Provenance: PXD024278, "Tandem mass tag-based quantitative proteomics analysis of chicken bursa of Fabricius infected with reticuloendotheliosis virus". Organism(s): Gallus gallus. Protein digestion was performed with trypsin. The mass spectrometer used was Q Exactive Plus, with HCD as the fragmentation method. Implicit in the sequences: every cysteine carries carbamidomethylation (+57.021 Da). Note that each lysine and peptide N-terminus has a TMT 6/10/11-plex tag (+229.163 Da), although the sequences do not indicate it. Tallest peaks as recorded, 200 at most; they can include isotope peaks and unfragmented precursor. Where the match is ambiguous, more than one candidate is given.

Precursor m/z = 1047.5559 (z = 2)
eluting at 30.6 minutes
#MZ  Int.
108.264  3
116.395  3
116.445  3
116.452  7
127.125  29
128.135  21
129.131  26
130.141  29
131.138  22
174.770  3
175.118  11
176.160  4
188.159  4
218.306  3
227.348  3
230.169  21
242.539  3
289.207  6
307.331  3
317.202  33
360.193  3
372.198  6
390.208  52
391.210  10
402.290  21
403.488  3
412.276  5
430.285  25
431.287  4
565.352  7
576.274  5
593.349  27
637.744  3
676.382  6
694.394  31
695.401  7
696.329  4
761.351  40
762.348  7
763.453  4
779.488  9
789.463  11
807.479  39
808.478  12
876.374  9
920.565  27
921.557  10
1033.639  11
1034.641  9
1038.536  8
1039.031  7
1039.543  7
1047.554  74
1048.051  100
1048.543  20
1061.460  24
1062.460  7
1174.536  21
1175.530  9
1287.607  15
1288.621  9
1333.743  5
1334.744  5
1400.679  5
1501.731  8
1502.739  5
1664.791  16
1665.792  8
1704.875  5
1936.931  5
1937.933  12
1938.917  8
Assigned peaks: [(127.125, "tag reporter"), (128.135, "tag reporter"), (129.131, "tag reporter"), (130.141, "tag reporter"), (131.138, "tag reporter"), (175.118, "y1"), (230.169, "intact tag"), (289.207, "a1"), (317.202, "b1"), (372.198, "y3-H2O"), (390.208, "y3"), (391.210, "y3 iso1"), (402.290, "a2"), (412.276, "b2-H2O"), (430.285, "b2"), (431.287, "b2 iso1"), (565.352, "a3"), (576.274, "y5"), (593.349, "b3"), (676.382, "b4-H2O"), (694.394, "b4"), (695.401, "b4 iso1"), (761.351, "y7"), (762.348, "y7 iso1"), (779.488, "a5"), (789.463, "b5-H2O"), (807.479, "b5"), (808.478, "b5 iso1"), (876.374, "y8"), (920.565, "b6"), (1033.639, "b7"), (1034.641, "b7 iso1"), (1038.536, "p-H2O++"), (1039.031, "p-H2O++ iso1"), (1047.554, "p++"), (1048.051, "p++ iso1"), (1061.460, "y10"), (1062.460, "y10 iso1"), (1174.536, "y11"), (1175.530, "y11 iso1"), (1287.607, "y12"), (1288.621, "y12 iso1"), (1333.743, "b10"), (1334.744, "b10 iso1"), (1501.731, "y14"), (1502.739, "y14 iso1"), (1664.791, "y15"), (1665.792, "y15 iso1"), (1704.875, "b14")]
Rank 1: SIYTLILGQDNAADQSR (near certain)
Mods: only the fixed ones; Molecular formula: C87[13C]4H149N24[15N]O31; Monoisotopic mass: 2093.0956 Da; Matched intensity: 88%; Bonds covered: 12 of 16; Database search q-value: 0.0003; Measured neutral mass: 2093.097 Da; Order taken from the database: G8-Q9, N11-A12, A13-D14, Q15-S16